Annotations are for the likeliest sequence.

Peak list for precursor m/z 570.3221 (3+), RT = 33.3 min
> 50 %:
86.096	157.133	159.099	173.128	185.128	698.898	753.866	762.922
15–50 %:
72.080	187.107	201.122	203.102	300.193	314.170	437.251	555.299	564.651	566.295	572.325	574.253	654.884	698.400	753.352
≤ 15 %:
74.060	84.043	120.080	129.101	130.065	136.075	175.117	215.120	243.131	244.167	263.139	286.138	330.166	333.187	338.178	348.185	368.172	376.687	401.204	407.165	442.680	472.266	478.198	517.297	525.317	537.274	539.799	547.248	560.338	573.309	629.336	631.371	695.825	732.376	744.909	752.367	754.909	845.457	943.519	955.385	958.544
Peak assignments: y(1)^2 74.06 | y(4) 348.19 | y(6) 560.34 | y(7) 631.37 | y(13)^2 654.88 | y(14)^2 698.40 | y(15)^2 762.92 | b(2) 185.13 | b(3) 314.17 | b(4) 401.20 | b(10)^2 539.80 | y(1)-H2O 129.10 | a(2) 157.13 | precursor-NH3^3 564.65 | int(LES) 330.17 | imm. V 72.08 | imm. E-H2O 84.04 | imm. L/I 86.10 | y(14)^2 13C 698.90
Proposed sequence: ALESPDRPLVAIVGGSK
Probability: 90%
Modified residues: none
Formula: C75H129N21O24
Matched intensity: 49%
Backbone bonds with an ion: 7 of 16
From protein: Phosphoglycerate kinase (pgk, G4SVX2)
Protein's organism: Methylotuvimicrobium alcaliphilum
Precursor neutral mass: 1707.944 Da

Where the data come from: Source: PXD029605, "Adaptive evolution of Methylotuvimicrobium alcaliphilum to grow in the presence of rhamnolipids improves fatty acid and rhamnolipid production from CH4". Biological source: Methylotuvimicrobium alcaliphilum 20Z. Conditions of this sample: material: cells; medium: Pi medium with methane. Proteins were proteolysed with trypsin. Run on 6550 iFunnel Q-TOF LC/MS.